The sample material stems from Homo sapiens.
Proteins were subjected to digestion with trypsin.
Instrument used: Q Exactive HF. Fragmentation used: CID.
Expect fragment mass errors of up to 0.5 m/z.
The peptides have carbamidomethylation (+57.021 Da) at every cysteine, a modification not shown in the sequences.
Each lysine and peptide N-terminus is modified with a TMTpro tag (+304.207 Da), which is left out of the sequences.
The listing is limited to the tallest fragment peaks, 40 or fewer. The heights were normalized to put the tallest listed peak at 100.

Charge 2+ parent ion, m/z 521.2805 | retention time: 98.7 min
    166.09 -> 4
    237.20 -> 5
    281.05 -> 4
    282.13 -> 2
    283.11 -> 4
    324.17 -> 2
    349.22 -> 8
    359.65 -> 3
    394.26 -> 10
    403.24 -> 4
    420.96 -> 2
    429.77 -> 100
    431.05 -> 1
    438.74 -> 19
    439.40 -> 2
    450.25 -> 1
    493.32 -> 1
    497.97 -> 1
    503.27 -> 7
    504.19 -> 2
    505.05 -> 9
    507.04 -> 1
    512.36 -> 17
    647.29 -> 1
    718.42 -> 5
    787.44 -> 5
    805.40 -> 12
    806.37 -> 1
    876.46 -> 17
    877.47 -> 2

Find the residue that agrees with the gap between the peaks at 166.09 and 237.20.
Gap 71.11: alanine (A), residue mass 71.04.

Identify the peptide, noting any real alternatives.
LDNASAF
ID confidence: 98%

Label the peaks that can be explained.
[(512.36, "prec-H2O++"), (876.46, "b6+"), (805.40, "b5+"), (718.42, "b4+"), (787.44, "b5-H2O+"), (237.20, "y2+"), (166.09, "y1+"), (324.17, "y3+"), (877.47, "b6+ iso1"), (806.37, "b5+ iso1")]

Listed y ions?
y1, y2 and y3.